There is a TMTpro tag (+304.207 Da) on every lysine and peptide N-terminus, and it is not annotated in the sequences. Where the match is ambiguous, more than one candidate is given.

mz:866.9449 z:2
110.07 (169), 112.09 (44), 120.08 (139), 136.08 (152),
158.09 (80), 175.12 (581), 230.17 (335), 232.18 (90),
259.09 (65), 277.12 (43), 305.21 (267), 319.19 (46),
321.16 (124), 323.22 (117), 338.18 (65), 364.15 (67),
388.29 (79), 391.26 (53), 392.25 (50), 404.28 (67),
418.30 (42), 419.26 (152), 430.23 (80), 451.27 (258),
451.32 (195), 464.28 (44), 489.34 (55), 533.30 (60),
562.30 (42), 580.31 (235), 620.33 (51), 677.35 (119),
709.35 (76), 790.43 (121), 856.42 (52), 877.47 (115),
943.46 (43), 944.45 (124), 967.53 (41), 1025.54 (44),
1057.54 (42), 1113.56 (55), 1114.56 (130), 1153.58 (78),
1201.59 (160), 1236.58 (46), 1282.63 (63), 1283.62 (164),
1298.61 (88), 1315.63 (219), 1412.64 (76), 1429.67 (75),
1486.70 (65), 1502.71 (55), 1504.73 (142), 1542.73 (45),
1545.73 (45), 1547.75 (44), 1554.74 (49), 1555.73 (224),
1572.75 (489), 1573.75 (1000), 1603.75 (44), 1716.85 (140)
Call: NNSGLSFEELYR
Confidence: very high
Calculated mass: 1731.8753 Da
Intensity explained: 38%
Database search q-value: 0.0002
Measured neutral mass: 1731.875 Da
Order not shown by the fragments: none
Identified fragments: 175.12 y(1) | 305.21 tag ion | 451.27 y(3) | 580.31 y(4) | 136.08 immonium Y | 419.26 b(1) | 120.08 immonium F | 321.16 y(2)-17 | 790.43 b(5) | 677.35 b(4) | 877.47 b(6) | 158.09 y(1)-17 | 1153.58 b(8) | 709.35 y(5) | 364.15 int SFE | 338.18 y(2) | 1282.63 b(9) | 533.30 b(2) | 1113.56 y(9) | 391.26 a(1) | 856.42 y(6) | 620.33 b(3) | 112.09 immonium R-17 | 943.46 y(7) | 562.30 y(4)-18

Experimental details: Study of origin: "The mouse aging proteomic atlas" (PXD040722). Origin (species): Mus musculus. Experimental condition: strain: C57BL/6J; genotype: wild type; mixed in run: ages 6, 15, 24 and 30 months. Protein digestion was performed with trypsin. Data were collected on Orbitrap Fusion Lumos.